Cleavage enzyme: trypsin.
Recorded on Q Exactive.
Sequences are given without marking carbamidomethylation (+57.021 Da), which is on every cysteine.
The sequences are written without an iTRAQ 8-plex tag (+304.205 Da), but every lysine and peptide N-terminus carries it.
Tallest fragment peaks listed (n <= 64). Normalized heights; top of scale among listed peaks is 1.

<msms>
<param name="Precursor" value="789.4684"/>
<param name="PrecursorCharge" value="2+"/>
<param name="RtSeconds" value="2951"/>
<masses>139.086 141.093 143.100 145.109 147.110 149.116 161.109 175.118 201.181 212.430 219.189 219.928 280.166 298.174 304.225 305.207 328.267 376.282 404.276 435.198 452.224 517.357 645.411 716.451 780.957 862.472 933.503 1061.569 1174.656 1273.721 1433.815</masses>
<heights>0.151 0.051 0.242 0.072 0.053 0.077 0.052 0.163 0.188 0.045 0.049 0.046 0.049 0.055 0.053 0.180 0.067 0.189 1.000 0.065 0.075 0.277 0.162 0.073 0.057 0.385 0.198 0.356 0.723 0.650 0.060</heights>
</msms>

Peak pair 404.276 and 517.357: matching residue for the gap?
The step is 113.081; leucine or isoleucine (L/I) has residue mass 113.084 and matches it.

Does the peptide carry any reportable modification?
No reportable modification.

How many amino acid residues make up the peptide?
Residues: 12.

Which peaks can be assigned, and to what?
y1 +R = 175.118, y4 +YGG = 452.224, y8 = 862.472, y9 +A = 933.503, y10 +Q = 1061.569, y11 +L = 1174.656, b1 +V = 404.276, b2 +L = 517.357, b3 +Q = 645.411, b4 +A = 716.451, y4-NH3 = 435.198, a1 = 376.282, precursor-NH3^2 = 780.957, int(PSI) = 298.174, intact tag = 305.207

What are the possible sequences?
VLQAPSILYGGR
Est. probability: 99%